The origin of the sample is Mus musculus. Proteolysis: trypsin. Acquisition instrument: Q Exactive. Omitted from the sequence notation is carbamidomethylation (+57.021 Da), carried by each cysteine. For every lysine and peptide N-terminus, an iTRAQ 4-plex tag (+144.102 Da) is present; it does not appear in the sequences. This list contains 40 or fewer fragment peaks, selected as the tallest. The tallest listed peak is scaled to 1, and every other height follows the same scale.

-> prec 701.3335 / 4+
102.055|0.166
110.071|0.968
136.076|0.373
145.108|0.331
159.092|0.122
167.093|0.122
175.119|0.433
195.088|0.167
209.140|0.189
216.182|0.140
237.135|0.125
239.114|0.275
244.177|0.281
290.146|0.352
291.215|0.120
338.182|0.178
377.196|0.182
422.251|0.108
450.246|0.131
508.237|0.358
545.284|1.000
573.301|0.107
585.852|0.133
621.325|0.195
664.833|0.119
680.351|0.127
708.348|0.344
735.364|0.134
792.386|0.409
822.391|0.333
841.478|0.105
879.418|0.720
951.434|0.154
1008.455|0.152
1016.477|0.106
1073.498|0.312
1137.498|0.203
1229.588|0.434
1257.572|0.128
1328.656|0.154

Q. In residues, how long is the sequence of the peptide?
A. Length: 24 residues.

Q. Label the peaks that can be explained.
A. 175.119 y1, 377.196 y3, 508.237 y4, 621.325 y5, 735.364 y6, 792.386 y7, 879.418 y8, 1016.477 y9, 1073.498 y10, 1229.588 y12, 1328.656 y13, 664.833 y13++, 244.177 b1, 545.284 b3, 708.348 b4, 822.391 b5, 951.434 b6, 1008.455 b7, 1137.498 b8, 216.182 a1, 680.351 a4, 167.093 internal-GH-CO, 195.088 internal-GH, 209.140 internal-HV-CO, 237.135 internal-HV, 239.114 internal-TH, 338.182 internal-VTH, 102.055 imm E, 110.071 imm H, 136.076 imm Y, 159.092 imm W, 145.108 whole tag

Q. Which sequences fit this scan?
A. VWDYNEGEVTHVGVGHSGNIMAMR
Est. probability: 99%
Not ruled out: nothing close

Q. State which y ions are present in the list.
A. y1, y3, y4, y5, y6, y7, y8, y9, y10, y12 and y13.

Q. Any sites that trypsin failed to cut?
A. None.

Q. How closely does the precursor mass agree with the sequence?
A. The computed m/z is 701.3357; the error is therefore -3.1 ppm.